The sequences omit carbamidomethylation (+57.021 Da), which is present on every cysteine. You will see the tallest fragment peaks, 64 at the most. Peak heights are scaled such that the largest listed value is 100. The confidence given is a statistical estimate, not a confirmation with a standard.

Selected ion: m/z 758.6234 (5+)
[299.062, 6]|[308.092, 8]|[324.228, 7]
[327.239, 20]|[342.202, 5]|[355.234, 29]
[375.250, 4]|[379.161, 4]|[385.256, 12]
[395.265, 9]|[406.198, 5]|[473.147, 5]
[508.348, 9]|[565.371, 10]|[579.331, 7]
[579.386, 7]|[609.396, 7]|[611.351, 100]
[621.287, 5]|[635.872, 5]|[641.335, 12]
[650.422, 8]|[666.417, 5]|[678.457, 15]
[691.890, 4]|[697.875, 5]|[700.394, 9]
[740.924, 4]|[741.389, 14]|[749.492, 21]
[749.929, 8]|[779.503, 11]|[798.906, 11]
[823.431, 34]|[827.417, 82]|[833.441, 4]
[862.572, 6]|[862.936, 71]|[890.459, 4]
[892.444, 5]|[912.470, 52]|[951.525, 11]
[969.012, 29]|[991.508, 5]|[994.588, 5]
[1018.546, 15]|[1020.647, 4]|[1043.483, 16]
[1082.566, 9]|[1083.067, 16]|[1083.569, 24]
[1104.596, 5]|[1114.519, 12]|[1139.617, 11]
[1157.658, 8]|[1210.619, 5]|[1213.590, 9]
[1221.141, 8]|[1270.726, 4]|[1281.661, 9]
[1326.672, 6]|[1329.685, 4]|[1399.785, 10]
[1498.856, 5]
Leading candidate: ALAVPLLALTGLSQYLEVLVAGDSIAQMKPDPEPLR (99%)
Modified residues: none | Molecular formula: C172H286N42O51S | Calculated mass: 3788.0798 Da | Matched intensity: 77% | Backbone bonds with an ion: 24 of 35 | Measured neutral mass: 3788.081 Da | Stretches of unproven order: A1-V4, P5-L6, T10-G11, L12-Q14, P30-D31, P32-E33, P34-R36
Marked peaks: 324.228 -> int(PLL), 327.239 -> a4, 342.202 -> int(LEV), 355.234 -> b4, 379.161 -> int(SQY), 385.256 -> y3, 395.265 -> int(PLLA), 406.198 -> int(YLE), 508.348 -> int(PLLAL), 565.371 -> b6, 609.396 -> int(PLLALT), 611.351 -> y5, 641.335 -> y11(2+), 678.457 -> b7, 697.875 -> y12(2+), 741.389 -> y13(2+), 749.492 -> b8, 798.906 -> y14(2+), 823.431 -> y7, 827.417 -> y15(2+), 862.572 -> b9, 862.936 -> y16(2+), 912.470 -> y17(2+), 951.525 -> y8, 969.012 -> y18(2+), 1018.546 -> y19(2+), 1020.647 -> b11, 1082.566 -> y9, 1083.067 -> y20(2+), 1083.569 -> y20(2+) isotope, 1139.617 -> y21(2+), 1210.619 -> y10, 1221.141 -> y22(2+), 1281.661 -> y11

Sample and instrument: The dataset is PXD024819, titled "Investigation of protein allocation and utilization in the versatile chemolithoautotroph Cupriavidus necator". The sample was sourced from Cupriavidus necator H16. The study asks how the chemolithoautotroph Cupriavidus necator H16 allocates its proteome across growth conditions. Cells were grown in chemostats limited by fructose, formate, succinate or ammonium, with the dilution (growth) rate raised stepwise from 0.05 to 0.25 per hour. Steady-state proteomes were quantified label-free and used to constrain a resource balance analysis model. Bead-beating lysis in urea/TEAB, DTT reduction, chloroacetamide alkylation, Lys-C and trypsin digestion, SPE cleanup; nanoLC C18 (50 cm) 90 min gradient on Q Exactive HF, data-dependent top-8 acquisition, label-free. Experimental condition: strain: H16 (DSM 428); genome: GCA_000009285.2; material: whole cells; setting: chemostat steady state; medium: minimal medium, ammonium limitation (fructose carbon source); dilution rate: 0.25 per hour. Digestion protease: trypsin. Acquisition: HCD on Q Exactive HF.